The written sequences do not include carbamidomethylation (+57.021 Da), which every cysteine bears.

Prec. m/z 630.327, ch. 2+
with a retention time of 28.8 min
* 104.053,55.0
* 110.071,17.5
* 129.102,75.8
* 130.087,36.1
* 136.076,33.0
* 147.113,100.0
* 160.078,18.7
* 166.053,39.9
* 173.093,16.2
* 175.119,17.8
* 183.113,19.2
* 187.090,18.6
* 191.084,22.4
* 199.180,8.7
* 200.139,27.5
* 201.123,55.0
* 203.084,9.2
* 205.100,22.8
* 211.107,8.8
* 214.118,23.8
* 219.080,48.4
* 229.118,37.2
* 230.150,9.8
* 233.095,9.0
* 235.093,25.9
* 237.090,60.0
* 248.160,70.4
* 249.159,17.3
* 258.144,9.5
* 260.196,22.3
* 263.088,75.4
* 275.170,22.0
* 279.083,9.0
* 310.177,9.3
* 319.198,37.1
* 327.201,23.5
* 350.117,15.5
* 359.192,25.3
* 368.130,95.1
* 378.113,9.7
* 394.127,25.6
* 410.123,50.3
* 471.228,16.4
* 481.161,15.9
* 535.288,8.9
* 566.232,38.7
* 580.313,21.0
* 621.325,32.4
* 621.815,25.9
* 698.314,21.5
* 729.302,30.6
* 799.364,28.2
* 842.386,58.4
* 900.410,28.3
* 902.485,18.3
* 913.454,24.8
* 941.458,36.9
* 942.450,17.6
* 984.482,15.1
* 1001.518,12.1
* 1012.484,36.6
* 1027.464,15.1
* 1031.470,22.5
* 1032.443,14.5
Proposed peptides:
1. RMYDYLVATK	0.99
PTMs: none | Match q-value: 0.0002 | Precursor neutral mass: 1258.639 Da | Residues whose order the peaks leave open: R1-D4
Fragment matches: 147.113 = y1 +K, 248.160 = y2 +T, 319.198 = y3 +A, 566.232 = b4, 729.302 = b5 +Y, 842.386 = b6 +L, 941.458 = b7 +V, 471.228 = b7++, 1012.484 = b8 +A, 129.102 = y1-H2O, 130.087 = y1-NH3, 230.150 = y2-H2O, 913.454 = a7, 621.325 = prec-H2O++, 621.815 = prec-NH3++, 104.053 = immonium M, 136.076 = immonium Y

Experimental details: Biological source: Psylliodes chrysocephalus. Sample conditions: material: whole body, adult females (pool of 4). Enzymatic digestion was performed using trypsin. How were the spectra acquired? On Q Exactive, using HCD.